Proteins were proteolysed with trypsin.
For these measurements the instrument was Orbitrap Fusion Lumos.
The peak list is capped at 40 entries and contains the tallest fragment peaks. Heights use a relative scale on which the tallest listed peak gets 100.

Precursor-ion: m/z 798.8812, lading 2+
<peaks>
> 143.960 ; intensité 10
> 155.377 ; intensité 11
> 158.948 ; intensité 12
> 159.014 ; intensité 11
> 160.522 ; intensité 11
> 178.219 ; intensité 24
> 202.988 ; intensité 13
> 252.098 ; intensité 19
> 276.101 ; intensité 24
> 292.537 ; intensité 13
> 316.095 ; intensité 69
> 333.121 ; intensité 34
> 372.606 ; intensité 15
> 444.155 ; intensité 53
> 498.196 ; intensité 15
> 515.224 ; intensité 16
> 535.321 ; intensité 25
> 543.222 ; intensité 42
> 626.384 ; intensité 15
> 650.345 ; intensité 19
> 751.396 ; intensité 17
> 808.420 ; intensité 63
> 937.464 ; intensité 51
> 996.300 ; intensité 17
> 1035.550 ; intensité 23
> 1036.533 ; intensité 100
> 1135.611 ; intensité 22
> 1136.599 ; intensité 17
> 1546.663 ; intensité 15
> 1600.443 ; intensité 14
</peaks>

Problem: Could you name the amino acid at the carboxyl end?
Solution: Lysine, symbol K.

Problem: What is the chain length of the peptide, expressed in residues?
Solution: 15 residues.

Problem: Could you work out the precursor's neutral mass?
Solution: Mass (neutral) 1595.748 Da, computed as (m/z − 1.00728) × 2.

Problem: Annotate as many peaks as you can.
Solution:
m/z 276.101: M(ox)Q internal
m/z 316.095: b3-H2O
m/z 333.121: GM(ox)Q internal
m/z 444.155: b4-H2O
m/z 535.321: y5
m/z 543.222: b5-H2O
m/z 650.345: y6
m/z 751.396: y7
m/z 808.420: y8
m/z 937.464: y9
m/z 1036.533: y10
m/z 1135.611: y11

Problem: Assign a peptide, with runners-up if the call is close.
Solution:
* EGM(ox)QVVQ(deam)GTDAGFIK, probability 99%

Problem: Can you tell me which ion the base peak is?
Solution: Ion y10 is the peak at m/z 1036.533: the last 10 residues (VQGTDAGFIK), charge 1+.

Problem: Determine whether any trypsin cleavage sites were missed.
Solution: It has none.

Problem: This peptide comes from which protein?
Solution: Phosphatidylserine decarboxylase related protein (Fjoh_2597, A5FGP8), residues 169 to 183.